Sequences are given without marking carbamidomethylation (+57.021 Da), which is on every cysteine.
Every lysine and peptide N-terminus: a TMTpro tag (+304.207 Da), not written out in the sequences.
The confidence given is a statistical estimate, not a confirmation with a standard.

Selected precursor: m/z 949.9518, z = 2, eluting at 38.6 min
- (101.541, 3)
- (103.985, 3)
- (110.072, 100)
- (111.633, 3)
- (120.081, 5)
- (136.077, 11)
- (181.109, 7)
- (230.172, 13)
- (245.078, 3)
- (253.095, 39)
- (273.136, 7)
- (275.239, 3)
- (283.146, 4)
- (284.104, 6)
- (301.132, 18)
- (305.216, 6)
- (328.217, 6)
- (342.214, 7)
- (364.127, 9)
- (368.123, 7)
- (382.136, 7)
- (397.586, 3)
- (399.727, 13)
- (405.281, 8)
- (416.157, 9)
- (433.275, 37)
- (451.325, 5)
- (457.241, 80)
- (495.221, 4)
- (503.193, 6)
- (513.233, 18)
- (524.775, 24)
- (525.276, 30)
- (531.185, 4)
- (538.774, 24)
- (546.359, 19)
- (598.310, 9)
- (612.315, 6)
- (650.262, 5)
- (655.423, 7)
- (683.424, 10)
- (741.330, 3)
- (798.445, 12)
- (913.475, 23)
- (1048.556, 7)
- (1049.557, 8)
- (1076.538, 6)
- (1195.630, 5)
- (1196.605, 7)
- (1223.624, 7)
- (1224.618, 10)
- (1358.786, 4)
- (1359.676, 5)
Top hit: QLHDDYFYHDEL
Estimated confidence: 0.99
Other candidates: none close
Modifications: only the fixed ones; Molecular formula: C81[13C]7H120N18[15N]2O27; Theoretical neutral mass: 1897.8807 Da; Precursor error: +4.4 ppm; Explained intensity: 61%; Cleavages seen: 8 of 11; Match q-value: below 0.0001; Protein match: Reticulocalbin-2 (Rcn2, Q8BP92)
Fragment ions:
513.233	y4
433.275	b1
546.359	b2
683.424	b3
798.445	b4
913.475	b5
1076.538	b6
538.774	b6++
1223.624	b7
612.315	b7++
495.221	y4-H2O
405.281	a1
655.423	a3
245.078	internal-DE
253.095	internal-HD
273.136	internal-YH-CO
301.132	internal-YH
364.127	internal-HDE-H2O
368.123	internal-HDD
382.136	internal-HDE
416.157	internal-YHD
531.185	internal-HDDY
110.072	imm H
120.081	imm F
136.077	imm Y
305.216	cleaved tag
1224.618	b7 iso1

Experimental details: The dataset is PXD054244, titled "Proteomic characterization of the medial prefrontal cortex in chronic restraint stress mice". Derived from Mus musculus. Medial prefrontal cortex lysed in SDS buffer with protease inhibitors, reduced with DTT, alkylated with iodoacetamide, acetone precipitated, digested, TMT labelled; LC-MS/MS on Orbitrap Fusion Lumos. The sample: material: medial prefrontal cortex. The protease used was trypsin. Spectrometer: Orbitrap Fusion Lumos.